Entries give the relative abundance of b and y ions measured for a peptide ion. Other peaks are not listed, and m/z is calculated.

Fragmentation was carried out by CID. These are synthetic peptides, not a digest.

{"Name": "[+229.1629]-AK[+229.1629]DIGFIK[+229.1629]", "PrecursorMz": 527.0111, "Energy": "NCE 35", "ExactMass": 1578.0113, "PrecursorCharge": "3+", "peakList": [[387.250, 100, "b3++"], [806.534, 29, "y5"], [693.450, 18, "y4"], [545.837, 13, "b6++"], [443.792, 12, "b4++"], [376.276, 11, "y1"], [472.302, 11, "b5++"], [489.360, 9, "y2"], [602.379, 9, "b7++"], [636.428, 5, "y3"], [639.913, 5, "y7++"], [329.736, 3, "b2++"], [301.207, 2, "b1"], [773.492, 2, "b3"], [921.561, 1, "y6"]]}

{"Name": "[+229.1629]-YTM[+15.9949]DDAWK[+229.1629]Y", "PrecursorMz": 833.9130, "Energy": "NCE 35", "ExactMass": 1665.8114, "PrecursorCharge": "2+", "peakList": [[796.456, 100, "y4"], [911.482, 71, "y5"], [743.376, 62, "b8++"], [871.370, 57, "b5"], [756.344, 37, "b4"], [539.339, 21, "y2"], [725.418, 17, "y3"], [393.234, 16, "b1"], [1274.592, 13, "y8"], [1026.509, 10, "y6"], [494.281, 9, "b2"], [1128.487, 9, "b7"], [942.408, 8, "b6"], [1173.545, 4, "y7"], [641.317, 3, "b3"]]}

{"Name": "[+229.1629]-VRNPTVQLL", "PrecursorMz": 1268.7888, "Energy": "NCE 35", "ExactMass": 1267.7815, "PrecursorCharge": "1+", "peakList": [[1137.694, 100, "b8"], [599.383, 66, "b3"], [1024.610, 65, "b7"], [485.340, 42, "b2"], [896.552, 37, "b6"], [940.557, 23, "y8"], [797.483, 9, "b5"], [670.413, 6, "y6"], [784.456, 5, "y7"], [696.435, 3, "b4"]]}

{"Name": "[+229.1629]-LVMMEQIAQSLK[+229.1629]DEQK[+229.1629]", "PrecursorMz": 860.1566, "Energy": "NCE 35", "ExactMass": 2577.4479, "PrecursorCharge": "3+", "peakList": [[973.546, 100, "b13++"], [1118.608, 66, "y15++"], [1069.073, 58, "y14++"], [633.377, 52, "y3"], [833.446, 36, "b5"], [961.505, 34, "b6"], [1038.068, 34, "b14++"], [752.940, 30, "y9++"], [1003.553, 30, "y13++"], [916.033, 29, "b12++"], [573.363, 28, "b3"], [442.323, 26, "b2"], [748.404, 26, "y4"], [1074.589, 24, "b7"], [1102.097, 23, "b15++"], [343.254, 22, "b1"], [809.482, 22, "y10++"], [704.404, 21, "b4"], [938.033, 21, "y12++"], [653.393, 17, "y7++"], [376.276, 16, "y1"], [504.334, 16, "y2"], [873.512, 16, "y11++"], [1105.662, 15, "y5"], [1145.626, 15, "b8"], [717.422, 14, "y8++"], [1305.778, 14, "y7"], [1504.874, 10, "y9"], [553.335, 9, "y5++"], [609.877, 9, "y6++"], [1273.685, 9, "b9"], [1218.746, 8, "y6"], [1360.717, 3, "b10"], [1433.836, 2, "y8"], [1473.801, 1, "b11"], [1617.958, 1, "y10"]]}

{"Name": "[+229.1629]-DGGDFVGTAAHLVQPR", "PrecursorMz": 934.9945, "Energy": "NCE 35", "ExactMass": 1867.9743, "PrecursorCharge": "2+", "peakList": [[574.267, 100, "b4"], [574.830, 54, "y11++"], [1049.510, 41, "b9"], [820.479, 40, "y7"], [721.335, 29, "b5"], [1295.722, 28, "y12"], [799.412, 25, "b14++"], [891.516, 19, "y8"], [345.197, 18, "b1"], [735.383, 17, "b13++"], [629.307, 16, "b11++"], [749.442, 14, "y6"], [1120.547, 14, "b10"], [612.383, 12, "y5"], [1148.653, 11, "y11"], [877.425, 10, "b7"], [499.299, 9, "y4"], [1469.759, 8, "b13"], [978.473, 7, "b8"], [992.564, 7, "y9"], [400.230, 6, "y3"], [459.240, 6, "b3"], [1257.606, 6, "b11"], [272.172, 4, "y2"], [402.219, 4, "b2"], [1524.792, 4, "y15"], [762.900, 3, "y15++"], [1370.690, 3, "b12"], [446.262, 2, "y8++"], [1694.870, 2, "b15"], [496.785, 1, "y9++"], [705.878, 1, "y13++"], [734.389, 1, "y14++"], [847.939, 1, "b15++"], [1467.770, 1, "y14"], [1597.817, 1, "b14"]]}

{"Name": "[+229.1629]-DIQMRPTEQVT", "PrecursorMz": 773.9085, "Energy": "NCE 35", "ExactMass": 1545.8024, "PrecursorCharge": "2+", "peakList": [[664.845, 100, "b9++"], [714.379, 71, "b10++"], [600.816, 39, "b8++"], [1202.620, 30, "y10"], [345.197, 23, "b1"], [586.340, 17, "b3"], [873.481, 13, "b5"], [674.336, 10, "y6"], [717.380, 9, "b4"], [961.477, 8, "y8"], [458.281, 7, "b2"], [1089.536, 7, "y9"], [830.437, 6, "y7"], [1200.624, 5, "b8"], [437.244, 4, "b5++"], [601.814, 4, "y10++"], [1328.683, 4, "b9"], [536.295, 3, "b7++"], [1071.582, 2, "b7"]]}

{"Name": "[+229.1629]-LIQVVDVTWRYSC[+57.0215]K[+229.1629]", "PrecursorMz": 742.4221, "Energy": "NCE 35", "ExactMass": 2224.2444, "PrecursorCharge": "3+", "peakList": [[664.853, 100, "y8++"], [897.561, 37, "b6"], [942.503, 32, "y5"], [722.366, 25, "y9++"], [376.276, 16, "y1"], [885.464, 15, "y12++"], [720.432, 14, "b10++"], [343.254, 12, "b1"], [786.402, 12, "y4"], [821.435, 12, "y11++"], [584.397, 11, "b3"], [456.338, 10, "b2"], [683.465, 10, "b4"], [925.495, 8, "b13++"], [623.338, 7, "y3"], [782.534, 5, "b5"], [536.306, 4, "y2"], [771.900, 4, "y10++"], [845.480, 4, "b12++"], [996.629, 4, "b7"], [1328.698, 4, "y8"], [564.795, 3, "y6++"], [615.319, 3, "y7++"], [1097.677, 2, "b8"], [801.964, 1, "b11++"]]}

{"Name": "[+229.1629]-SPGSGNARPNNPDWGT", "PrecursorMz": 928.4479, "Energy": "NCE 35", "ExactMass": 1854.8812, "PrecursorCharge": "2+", "peakList": [[747.368, 100, "b13++"], [868.919, 15, "b15++"], [1539.693, 14, "y15"], [900.385, 9, "y8"], [641.328, 7, "b11++"], [956.511, 7, "b8"], [317.202, 6, "b1"], [770.350, 6, "y15++"], [840.408, 6, "b14++"], [575.246, 3, "y5"], [729.373, 3, "b6"], [800.410, 3, "b7"], [1281.650, 3, "b11"], [558.308, 2, "b4"], [689.289, 2, "y6"], [1056.486, 2, "y9"], [1127.523, 2, "y10"], [1298.587, 2, "y12"], [584.307, 1, "b10++"], [689.855, 1, "b12++"], [1167.607, 1, "b10"], [1442.641, 1, "y14"]]}

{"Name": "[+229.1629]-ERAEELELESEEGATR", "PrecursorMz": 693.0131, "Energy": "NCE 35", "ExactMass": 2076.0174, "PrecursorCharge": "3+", "peakList": [[543.785, 100, "b7++"], [664.848, 85, "b9++"], [749.342, 61, "y7"], [772.886, 43, "b11++"], [837.407, 41, "b12++"], [600.327, 39, "b8++"], [422.722, 37, "b5++"], [878.385, 36, "y8"], [991.469, 33, "y9"], [404.225, 31, "y4"], [533.268, 30, "y5"], [865.918, 28, "b13++"], [479.264, 22, "b6++"], [708.364, 18, "b10++"], [901.436, 17, "b14++"], [662.310, 16, "y6"], [358.200, 15, "b4++"], [859.913, 14, "y15++"], [1086.563, 14, "b7"], [951.960, 12, "b15++"], [586.351, 11, "b3"], [844.436, 8, "b5"], [1120.512, 8, "y10"], [1233.596, 7, "y11"], [258.161, 6, "b2++"], [515.314, 6, "b2"], [957.520, 5, "b6"], [359.213, 4, "b1"], [496.238, 4, "y9++"], [715.394, 4, "b4"], [1199.647, 4, "b8"], [1328.690, 3, "b9"], [1362.638, 3, "y12"], [293.679, 2, "b3++"], [331.659, 2, "y6++"], [347.204, 2, "y3"], [276.167, 1, "y2"], [781.863, 1, "y14++"]]}

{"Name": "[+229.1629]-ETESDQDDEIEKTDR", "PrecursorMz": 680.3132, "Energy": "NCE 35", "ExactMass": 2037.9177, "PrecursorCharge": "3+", "peakList": [[648.331, 100, "y5"], [932.910, 33, "b14++"], [791.362, 30, "b5"], [503.246, 22, "y8++"], [589.303, 21, "b3"], [519.289, 19, "y4"], [761.415, 18, "y6"], [560.759, 14, "y9++"], [391.194, 12, "y3"], [624.789, 12, "y10++"], [1034.448, 11, "b7"], [445.733, 10, "y7++"], [890.458, 10, "y7"], [919.421, 9, "b6"], [875.397, 8, "b13++"], [1149.474, 8, "b8"], [359.213, 7, "b1"], [460.260, 7, "b2"], [725.818, 7, "y12++"], [381.211, 6, "y6++"], [1005.485, 6, "y8"], [1278.517, 6, "b9"], [1120.512, 4, "y9"], [290.146, 3, "y2"], [840.863, 3, "y14++"], [1520.644, 3, "b11"], [260.148, 2, "y4++"], [324.669, 2, "y5++"], [790.340, 2, "y13++"], [1391.601, 2, "b10"]]}

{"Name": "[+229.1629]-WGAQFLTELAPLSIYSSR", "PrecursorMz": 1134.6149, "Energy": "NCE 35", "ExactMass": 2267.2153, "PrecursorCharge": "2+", "peakList": [[1106.620, 100, "y10"], [922.499, 67, "y8"], [1346.731, 53, "b10"], [993.536, 37, "y9"], [1275.693, 33, "b9"], [672.367, 29, "b4"], [932.519, 29, "b6"], [1162.609, 29, "b8"], [1336.711, 29, "y12"], [819.435, 27, "b5"], [1033.567, 18, "b7"], [1449.795, 18, "y13"], [473.271, 16, "b2"], [1235.663, 16, "y11"], [1596.863, 14, "y14"], [1852.980, 12, "y17"], [544.308, 10, "b3"], [1795.959, 8, "y16"], [512.246, 6, "y4"], [825.446, 6, "y7"], [862.965, 6, "y15++"], [1724.922, 6, "y15"], [416.250, 4, "b1"], [625.330, 4, "y5"], [712.362, 4, "y6"], [798.935, 4, "y14++"], [898.483, 4, "y16++"], [1443.783, 4, "b11"], [1556.867, 4, "b12"], [1643.899, 2, "b13"], [1756.984, 2, "b14"]]}